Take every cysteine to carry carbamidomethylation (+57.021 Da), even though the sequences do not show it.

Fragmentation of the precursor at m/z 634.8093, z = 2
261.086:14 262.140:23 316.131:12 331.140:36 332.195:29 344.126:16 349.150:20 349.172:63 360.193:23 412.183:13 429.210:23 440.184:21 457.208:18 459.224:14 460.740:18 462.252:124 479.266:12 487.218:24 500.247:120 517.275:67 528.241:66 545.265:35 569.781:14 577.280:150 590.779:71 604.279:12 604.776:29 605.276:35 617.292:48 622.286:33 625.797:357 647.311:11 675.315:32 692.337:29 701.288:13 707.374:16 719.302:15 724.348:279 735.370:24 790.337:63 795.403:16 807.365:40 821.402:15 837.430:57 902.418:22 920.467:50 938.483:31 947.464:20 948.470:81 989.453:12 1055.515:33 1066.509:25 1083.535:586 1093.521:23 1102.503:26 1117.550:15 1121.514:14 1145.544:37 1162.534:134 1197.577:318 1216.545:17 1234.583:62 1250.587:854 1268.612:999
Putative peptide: ANYT[Dehydrated]LFDLSDK
Certainty: 90%
Formula: C58H85N13O19
Error: -3.5 ppm
Share of listed intensity explained: 63%
Cleavages seen: 9 of 10
Source protein: Glutamate decarboxylase (Amuc_0372, B2UN99)
Position in protein: 386-396
Taxon: Akkermansia muciniphila
Fragment matches:
- y2, 262.140
- b3-H2O, 331.140
- b3, 349.150
- y3, 349.172
- int(YT[Dehydrated]L), 360.193
- int(T[Dehydrated]LFD), 459.224
- y8 2+, 460.740
- y4, 462.252
- a5, 517.275
- b5-NH3, 528.241
- b5, 545.265
- y5, 577.280
- y10-NH3 2+, 590.779
- precursor-H2O 2+, 625.797
- b6-NH3, 675.315
- b6, 692.337
- y6, 724.348
- b7-NH3, 790.337
- b7, 807.365
- y7, 837.430
- y9-NH3, 1066.509
- y9, 1083.535
- y10, 1197.577
- precursor, 1268.612

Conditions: The sample is from Akkermansia muciniphila ATCC BAA-835. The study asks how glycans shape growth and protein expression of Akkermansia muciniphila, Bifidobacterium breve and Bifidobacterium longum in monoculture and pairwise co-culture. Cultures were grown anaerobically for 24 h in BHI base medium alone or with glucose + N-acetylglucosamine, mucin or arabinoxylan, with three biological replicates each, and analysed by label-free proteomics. Conditions of this sample: strain: ATCC BAA-835; treatment: monoculture; medium: BHI base medium; material: cell pellet; time: 24 h. The digest was prepared with trypsin. The instrument used was timsTOF Pro.